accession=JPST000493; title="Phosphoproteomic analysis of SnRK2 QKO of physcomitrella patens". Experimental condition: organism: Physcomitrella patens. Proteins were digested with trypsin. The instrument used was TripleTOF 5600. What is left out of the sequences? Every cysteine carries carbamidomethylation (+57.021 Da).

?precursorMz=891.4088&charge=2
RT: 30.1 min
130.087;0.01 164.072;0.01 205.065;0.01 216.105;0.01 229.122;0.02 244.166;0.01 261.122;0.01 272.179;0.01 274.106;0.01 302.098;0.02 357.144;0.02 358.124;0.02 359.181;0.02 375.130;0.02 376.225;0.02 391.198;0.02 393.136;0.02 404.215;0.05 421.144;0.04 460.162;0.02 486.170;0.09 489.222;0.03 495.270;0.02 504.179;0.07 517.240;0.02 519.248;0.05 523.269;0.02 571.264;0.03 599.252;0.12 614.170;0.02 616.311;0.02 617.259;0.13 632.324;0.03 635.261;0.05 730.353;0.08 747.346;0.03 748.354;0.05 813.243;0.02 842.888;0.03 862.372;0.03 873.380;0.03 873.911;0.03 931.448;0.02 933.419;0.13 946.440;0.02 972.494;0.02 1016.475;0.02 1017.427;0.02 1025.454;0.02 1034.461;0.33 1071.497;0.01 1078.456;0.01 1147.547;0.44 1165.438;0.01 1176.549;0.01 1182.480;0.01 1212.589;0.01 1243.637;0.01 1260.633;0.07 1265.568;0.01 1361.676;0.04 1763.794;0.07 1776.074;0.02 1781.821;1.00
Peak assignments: y1-17 = 130.087, int(GM[+15.9949]) = 205.065, b3 = 274.106, int(ADD) = 302.098, y4 = 404.215, b4 = 421.144, b5-18 = 504.179, y5 = 519.248, b6-18 = 617.259, y6 = 632.324, b6 = 635.261, b7-18 = 730.353, y7 = 747.346, b7 = 748.354, y8 = 862.372, y9 = 933.419, y10-17 = 1017.427, y10 = 1034.461, y11 = 1147.547, y12 = 1260.633, y13 = 1361.676, precursor = 1781.821
Peptide call: ESGM[+15.9949]TIITADDLDDAAK [99%]
Precursor mass error: -0.4 ppm
Explained intensity: 73%
Order not shown by the fragments: E1-G3, D14-K17